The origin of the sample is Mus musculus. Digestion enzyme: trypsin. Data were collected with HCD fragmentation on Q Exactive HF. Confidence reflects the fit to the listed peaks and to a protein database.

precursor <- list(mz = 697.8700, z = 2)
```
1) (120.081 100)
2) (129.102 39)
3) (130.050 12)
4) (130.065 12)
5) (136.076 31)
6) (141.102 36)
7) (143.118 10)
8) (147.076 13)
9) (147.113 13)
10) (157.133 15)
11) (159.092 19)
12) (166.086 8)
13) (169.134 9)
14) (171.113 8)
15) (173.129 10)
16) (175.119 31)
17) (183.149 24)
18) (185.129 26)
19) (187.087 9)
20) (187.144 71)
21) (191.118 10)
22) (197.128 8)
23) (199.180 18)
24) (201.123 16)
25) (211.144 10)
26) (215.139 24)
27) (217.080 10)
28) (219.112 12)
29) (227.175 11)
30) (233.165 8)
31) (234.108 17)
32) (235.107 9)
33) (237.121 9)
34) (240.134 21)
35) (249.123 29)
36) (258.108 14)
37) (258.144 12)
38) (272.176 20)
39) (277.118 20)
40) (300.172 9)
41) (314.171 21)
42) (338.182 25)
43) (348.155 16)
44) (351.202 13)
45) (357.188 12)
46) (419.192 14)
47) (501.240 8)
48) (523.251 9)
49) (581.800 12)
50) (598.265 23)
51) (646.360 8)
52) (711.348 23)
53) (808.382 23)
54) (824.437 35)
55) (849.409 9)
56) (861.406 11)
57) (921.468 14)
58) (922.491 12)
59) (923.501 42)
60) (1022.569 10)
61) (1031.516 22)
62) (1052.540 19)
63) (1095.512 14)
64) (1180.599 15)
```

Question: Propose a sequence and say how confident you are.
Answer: TLQEVLIMEYR [secure, 99%]

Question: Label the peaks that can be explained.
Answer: 187.144 a2+, 923.501 y7+, 824.437 y6+, 136.076 immonium Y, 175.119 y1+, 338.182 y2+, 215.139 b2+, 711.348 y5+, 598.265 y4+, 1052.540 y8+, 1180.599 y9+, 581.800 y9-H2O++, 197.128 b2-H2O+

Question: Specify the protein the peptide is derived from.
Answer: 3-hydroxyisobutyryl-CoA hydrolase, mitochondrial (Hibch, Q8QZS1), residues 320 to 330.